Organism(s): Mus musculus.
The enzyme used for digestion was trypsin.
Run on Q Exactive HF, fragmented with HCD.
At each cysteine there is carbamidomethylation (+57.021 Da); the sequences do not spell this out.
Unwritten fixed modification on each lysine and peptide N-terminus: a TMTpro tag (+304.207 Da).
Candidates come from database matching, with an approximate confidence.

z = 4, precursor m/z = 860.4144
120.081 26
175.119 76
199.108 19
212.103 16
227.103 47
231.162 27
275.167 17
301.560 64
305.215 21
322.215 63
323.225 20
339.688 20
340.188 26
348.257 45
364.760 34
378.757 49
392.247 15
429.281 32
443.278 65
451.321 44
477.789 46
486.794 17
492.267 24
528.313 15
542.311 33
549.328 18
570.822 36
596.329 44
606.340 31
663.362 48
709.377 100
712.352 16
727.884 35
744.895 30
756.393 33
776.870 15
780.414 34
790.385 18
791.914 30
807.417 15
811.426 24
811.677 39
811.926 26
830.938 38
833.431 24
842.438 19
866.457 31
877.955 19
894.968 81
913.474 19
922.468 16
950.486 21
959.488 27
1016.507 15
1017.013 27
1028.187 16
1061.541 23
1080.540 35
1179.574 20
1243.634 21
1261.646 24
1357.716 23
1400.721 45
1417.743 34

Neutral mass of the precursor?
Neutral mass = 4 × (m/z − 1.00728) = 3437.628 Da.

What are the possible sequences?
RLS[Phospho]LES[Phospho]EGANEGATAAPELSALEEAFRR 0.99

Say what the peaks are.
| m/z | ion |
|---|---|
| 120.081 | immonium F |
| 175.119 | y1 |
| 199.108 | PE-CO internal |
| 227.103 | PE internal |
| 231.162 | b1++ |
| 275.167 | y4++ |
| 305.215 | intact tag |
| 322.215 | b3-H3PO4++ |
| 339.688 | y5++ |
| 340.188 | PEL internal |
| 378.757 | b4-H3PO4++ |
| 443.278 | b5-H3PO4++ |
| 492.267 | b5++ |
| 549.328 | y4 |
| 596.329 | y10++ |
| 709.377 | y12++ |
| 712.352 | b10-H3PO4++ |
| 744.895 | y13++ |
| 776.870 | b11-H3PO4++ |
| 780.414 | y14++ |
| 790.385 | y6-NH3 |
| 807.417 | y6 |
| 830.938 | y15++ |
| 866.457 | y16++ |
| 894.968 | y17++ |
| 950.486 | y18-H2O++ |
| 959.488 | y18++ |
| 1016.507 | y19++ |
| 1017.013 | y19++ isotope |
| 1061.541 | y9-NH3 |
| 1080.540 | y21++ |
| 1179.574 | y23-H3PO4++ |
| 1400.721 | y12-NH3 |
| 1417.743 | y12 |

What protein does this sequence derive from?
Tubulin polymerization-promoting protein (Tppp, Q7TQD2), residues 29 to 56.